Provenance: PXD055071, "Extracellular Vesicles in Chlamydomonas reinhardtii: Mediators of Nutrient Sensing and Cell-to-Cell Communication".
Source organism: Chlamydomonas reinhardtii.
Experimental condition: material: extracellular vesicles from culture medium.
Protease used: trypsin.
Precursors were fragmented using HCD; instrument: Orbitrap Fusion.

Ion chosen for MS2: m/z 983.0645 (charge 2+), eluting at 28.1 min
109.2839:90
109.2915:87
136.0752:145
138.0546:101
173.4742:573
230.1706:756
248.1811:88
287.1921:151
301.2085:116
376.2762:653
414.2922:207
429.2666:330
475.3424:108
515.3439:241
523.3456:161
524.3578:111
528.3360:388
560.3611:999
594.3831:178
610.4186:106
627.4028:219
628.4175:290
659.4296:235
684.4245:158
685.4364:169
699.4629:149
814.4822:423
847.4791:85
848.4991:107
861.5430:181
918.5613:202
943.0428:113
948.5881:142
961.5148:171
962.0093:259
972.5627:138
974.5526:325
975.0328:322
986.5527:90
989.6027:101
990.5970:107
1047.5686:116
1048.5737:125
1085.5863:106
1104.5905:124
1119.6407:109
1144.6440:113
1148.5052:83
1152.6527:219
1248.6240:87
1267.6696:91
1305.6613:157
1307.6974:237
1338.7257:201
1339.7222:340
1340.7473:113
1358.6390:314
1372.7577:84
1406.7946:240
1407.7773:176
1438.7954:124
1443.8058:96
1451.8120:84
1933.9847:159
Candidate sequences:
1) [TMT6plex]-GAAVVGYEAGPGIAFK[TMT6plex] - 99%
Monoisotopic mass: 1964.1137 Da; Explained intensity: 35%; Taxon: Chlamydomonas reinhardtii; Neutral mass: 1964.114 Da
Assignments:
- Imm-Y, 136.0752
- cleaved tag, 230.1706
- b1, 287.1921
- y1, 376.2762
- b3, 429.2666
- y2, 523.3456
- b4, 528.3360
- y3, 594.3831
- b5, 627.4028
- b6, 684.4245
- y6, 861.5430
- y7, 918.5613
- precursor-NH3^2, 974.5526
- y8, 989.6027
- b9, 1047.5686
- b9 M+1, 1048.5737
- b10, 1104.5905
- y11, 1338.7257